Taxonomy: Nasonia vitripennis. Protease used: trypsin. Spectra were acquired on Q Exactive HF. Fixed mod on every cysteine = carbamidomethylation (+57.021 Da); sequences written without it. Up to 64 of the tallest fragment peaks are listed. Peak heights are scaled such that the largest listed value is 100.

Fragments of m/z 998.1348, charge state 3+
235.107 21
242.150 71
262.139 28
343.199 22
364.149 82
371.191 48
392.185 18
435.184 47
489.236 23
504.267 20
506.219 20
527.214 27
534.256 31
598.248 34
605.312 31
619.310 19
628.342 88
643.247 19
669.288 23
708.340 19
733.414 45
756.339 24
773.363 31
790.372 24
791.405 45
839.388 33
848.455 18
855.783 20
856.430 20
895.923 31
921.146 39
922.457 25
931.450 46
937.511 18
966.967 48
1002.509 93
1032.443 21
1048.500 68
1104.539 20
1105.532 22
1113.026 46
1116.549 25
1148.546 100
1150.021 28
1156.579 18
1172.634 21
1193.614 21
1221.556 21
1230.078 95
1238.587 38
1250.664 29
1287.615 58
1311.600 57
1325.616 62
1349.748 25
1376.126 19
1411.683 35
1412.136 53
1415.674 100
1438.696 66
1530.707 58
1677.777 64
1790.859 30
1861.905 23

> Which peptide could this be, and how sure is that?
1. AVAEYYAEYAALFDGAGNNPGDKTLEDK (99%)

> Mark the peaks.
262.14 = y2 | 504.27 = y4 | 605.31 = y5 | 733.41 = y6 | 1002.51 = y9 | 1116.55 = y10 | 1287.62 = y12 | 1415.67 = y14 | 708.34 = y14++ | 1530.71 = y15 | 1677.78 = y16 | 839.39 = y16++ | 1790.86 = y17 | 895.92 = y17++ | 1861.91 = y18 | 931.45 = y18++ | 966.97 = y19++ | 1048.50 = y20++ | 1113.03 = y21++ | 1148.55 = y22++ | 1230.08 = y23++ | 1311.60 = y24++ | 1376.13 = y25++ | 242.15 = b3 | 371.19 = b4 | 534.26 = b5 | 1221.56 = y23-NH3++ | 343.20 = a4 | 235.11 = int YA | 364.15 = int AEY | 435.18 = int AEYA | 527.21 = int AEYY

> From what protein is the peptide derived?
V-type proton ATPase subunit (100117789, A0A7M7G7C4), residues 263 to 290.

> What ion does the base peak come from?
At m/z 1415.674: y14, corresponding to the last 14 residues (GAGNNPGDKTLEDK), charge 1+.

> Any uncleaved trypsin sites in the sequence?
Number missed: 1, directly after K23.

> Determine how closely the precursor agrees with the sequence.
Using the theoretical m/z of 998.1331, one obtains an error of +1.7 ppm.